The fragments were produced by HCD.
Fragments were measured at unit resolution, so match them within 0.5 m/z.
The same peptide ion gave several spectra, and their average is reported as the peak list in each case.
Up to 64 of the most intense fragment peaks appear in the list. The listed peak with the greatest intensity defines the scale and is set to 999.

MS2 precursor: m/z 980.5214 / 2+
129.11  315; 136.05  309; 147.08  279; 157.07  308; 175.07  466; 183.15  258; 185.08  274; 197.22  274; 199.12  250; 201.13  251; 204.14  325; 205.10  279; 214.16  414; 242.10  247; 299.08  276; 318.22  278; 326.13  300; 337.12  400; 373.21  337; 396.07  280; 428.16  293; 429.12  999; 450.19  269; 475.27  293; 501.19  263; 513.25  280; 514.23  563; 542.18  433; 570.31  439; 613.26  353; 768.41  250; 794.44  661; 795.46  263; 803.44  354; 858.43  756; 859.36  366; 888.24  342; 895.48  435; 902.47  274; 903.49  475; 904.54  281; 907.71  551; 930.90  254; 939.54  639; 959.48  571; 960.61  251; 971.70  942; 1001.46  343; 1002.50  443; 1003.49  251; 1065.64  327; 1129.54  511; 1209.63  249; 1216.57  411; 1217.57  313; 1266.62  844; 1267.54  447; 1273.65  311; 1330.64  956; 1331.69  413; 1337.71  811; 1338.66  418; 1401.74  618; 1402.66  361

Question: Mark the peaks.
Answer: 175.07: y1, 373.21: y3, 501.19: y4, 858.43: y7, 959.48: y8, 1129.54: y10, 1216.57: y11, 1273.65: y12, 1330.64: y13, 1401.74: y14, 242.10: b2, 299.08: b3, 888.24: b10, 1001.46: b11, 157.07: y1-H2O, 428.16: b4-H2O, 429.12: b4-NH3, 542.18: b5-NH3, 613.26: b6-NH3, 214.16: a2, 971.70: precursor-H2O^2, 859.36: y7+i, 960.61: y8+i, 1217.57: y11+i, 1331.69: y13+i, 1402.66: y14+i

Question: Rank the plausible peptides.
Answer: QIGM[+15.9949]IAGGSGITPM[+15.9949]LQVVR
Estimated probability: 0.99

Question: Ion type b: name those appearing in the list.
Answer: b2, b3, b10 and b11.